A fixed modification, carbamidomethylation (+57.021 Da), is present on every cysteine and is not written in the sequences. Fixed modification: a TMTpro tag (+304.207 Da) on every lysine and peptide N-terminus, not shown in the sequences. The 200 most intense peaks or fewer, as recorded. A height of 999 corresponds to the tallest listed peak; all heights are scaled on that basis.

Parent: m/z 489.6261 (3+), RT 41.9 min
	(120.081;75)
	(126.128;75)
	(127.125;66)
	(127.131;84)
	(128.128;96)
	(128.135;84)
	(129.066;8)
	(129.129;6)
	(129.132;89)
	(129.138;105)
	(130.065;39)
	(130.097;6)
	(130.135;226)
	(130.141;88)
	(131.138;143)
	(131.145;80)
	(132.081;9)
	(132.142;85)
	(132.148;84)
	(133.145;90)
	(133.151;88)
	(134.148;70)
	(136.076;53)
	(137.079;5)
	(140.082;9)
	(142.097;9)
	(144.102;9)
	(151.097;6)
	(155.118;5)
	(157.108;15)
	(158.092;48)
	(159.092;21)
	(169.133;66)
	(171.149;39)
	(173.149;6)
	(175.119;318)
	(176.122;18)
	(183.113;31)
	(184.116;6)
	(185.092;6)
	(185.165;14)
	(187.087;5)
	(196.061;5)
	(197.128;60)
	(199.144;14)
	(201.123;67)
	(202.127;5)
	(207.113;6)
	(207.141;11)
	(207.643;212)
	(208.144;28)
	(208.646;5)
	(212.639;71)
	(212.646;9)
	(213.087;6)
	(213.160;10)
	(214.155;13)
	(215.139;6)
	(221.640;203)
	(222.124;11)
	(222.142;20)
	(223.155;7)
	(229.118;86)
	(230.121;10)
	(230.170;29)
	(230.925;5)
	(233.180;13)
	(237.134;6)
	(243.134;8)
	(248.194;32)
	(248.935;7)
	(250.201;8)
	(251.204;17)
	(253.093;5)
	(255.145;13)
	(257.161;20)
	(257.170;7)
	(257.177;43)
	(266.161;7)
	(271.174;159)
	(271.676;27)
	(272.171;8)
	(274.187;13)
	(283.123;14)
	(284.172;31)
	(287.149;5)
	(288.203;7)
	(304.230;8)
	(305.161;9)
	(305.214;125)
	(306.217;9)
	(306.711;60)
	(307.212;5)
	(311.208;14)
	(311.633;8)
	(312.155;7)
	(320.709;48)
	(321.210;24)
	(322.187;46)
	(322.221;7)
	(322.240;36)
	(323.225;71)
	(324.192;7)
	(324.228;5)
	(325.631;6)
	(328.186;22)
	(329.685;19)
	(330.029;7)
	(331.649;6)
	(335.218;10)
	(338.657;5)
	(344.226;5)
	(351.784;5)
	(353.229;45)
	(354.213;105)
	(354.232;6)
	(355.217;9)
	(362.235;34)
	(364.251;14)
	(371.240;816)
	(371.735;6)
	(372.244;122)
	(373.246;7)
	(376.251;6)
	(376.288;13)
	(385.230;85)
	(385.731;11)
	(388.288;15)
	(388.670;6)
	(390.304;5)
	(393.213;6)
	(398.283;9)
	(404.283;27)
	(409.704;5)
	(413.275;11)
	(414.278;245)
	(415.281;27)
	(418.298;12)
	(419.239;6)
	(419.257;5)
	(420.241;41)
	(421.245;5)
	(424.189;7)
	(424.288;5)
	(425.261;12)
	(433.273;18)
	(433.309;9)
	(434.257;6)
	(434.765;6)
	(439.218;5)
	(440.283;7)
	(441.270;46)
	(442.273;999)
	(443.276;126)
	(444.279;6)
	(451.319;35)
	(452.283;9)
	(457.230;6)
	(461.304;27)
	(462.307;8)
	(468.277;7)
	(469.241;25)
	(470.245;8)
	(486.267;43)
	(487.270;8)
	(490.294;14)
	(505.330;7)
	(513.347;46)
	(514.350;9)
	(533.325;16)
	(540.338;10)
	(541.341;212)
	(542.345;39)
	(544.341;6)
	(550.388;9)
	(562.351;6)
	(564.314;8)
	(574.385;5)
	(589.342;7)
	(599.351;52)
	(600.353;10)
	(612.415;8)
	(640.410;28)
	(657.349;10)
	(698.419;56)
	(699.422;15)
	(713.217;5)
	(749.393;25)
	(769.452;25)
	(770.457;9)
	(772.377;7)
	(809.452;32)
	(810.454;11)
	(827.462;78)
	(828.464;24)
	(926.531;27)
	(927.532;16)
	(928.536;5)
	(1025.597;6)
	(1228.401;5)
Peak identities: y1+ 175.119, y2+ 274.187, y3+ 371.240, y4+ 486.267, y5+ 599.351, y6+ 698.419, y7+ 827.462, y8+ 926.531, y9+ 1025.597, b1+ 442.273, b1++ 221.640, b2+ 541.341, b2++ 271.174, b3+ 640.410, b3++ 320.709, b4+ 769.452, b4++ 385.230, b5++ 434.765, y1-H2O+ 157.108, y1-NH3+ 158.092, y2-NH3+ 257.161, y3-H2O+ 353.229, y3-NH3+ 354.213, y4-NH3+ 469.241, y7-H2O+ 809.452, a1+ 414.278, a2+ 513.347, a3+ 612.415, int PV-CO 169.133, int VV-CO 171.149, int DP-CO 185.092, int VL-CO 185.165, int PV 197.128, int VV 199.144, int VE-CO 201.123, int DP 213.087, int VL 213.160, int VE 229.118, int DPV 312.155, int VVE 328.186, int VEVL 441.270, int EVLD 457.230, tag ion 305.214, reporter ion 126.128, reporter ion 127.125, reporter ion 127.131, reporter ion 128.128, reporter ion 128.135, reporter ion 129.129, reporter ion 129.132, reporter ion 129.138, reporter ion 130.135, reporter ion 130.141, reporter ion 131.138, reporter ion 131.145, reporter ion 132.142, reporter ion 132.148, reporter ion 133.145, reporter ion 133.151, reporter ion 134.148, y1+ isotope 176.122, int VE-CO isotope 202.127, b1++ isotope 222.142, int VE isotope 230.121, b2++ isotope 271.676, tag ion isotope 306.217, b3++ isotope 321.210, y3-H2O+ isotope 354.232, y3-NH3+ isotope 355.217, y3+ isotope 372.244, y3+ 2nd isotope 373.246, b4++ isotope 385.731, a1+ isotope 415.281, b1+ isotope 443.276, b1+ 2nd isotope 444.279, y4-NH3+ isotope 470.245, y4+ isotope 487.270, a2+ isotope 514.350, b2+ isotope 542.345, y5+ isotope 600.353, y6+ isotope 699.422, b4+ isotope 770.457, y7-H2O+ isotope 810.454, y7+ isotope 828.464, y8+ isotope 927.532, y8+ 2nd isotope 928.536
Proposed sequence: HVVEVLDPVR
Confidence: 99%
Molecular formula: C60[13C]7H112N16[15N]2O18; Calculated mass: 1465.8578 Da; Precursor mass error: -0.9 ppm; Bond coverage: 9 of 9; Precursor neutral mass: 1465.856 Da

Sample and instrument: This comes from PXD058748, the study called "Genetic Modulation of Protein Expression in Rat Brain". The sample analysed here came from Rattus norvegicus. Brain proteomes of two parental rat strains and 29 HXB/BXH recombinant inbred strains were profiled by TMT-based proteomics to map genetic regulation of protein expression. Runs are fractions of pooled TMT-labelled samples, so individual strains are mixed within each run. Sample details: material: whole brain. The digesting enzyme was trypsin. How were the spectra acquired? On Orbitrap Fusion, using HCD.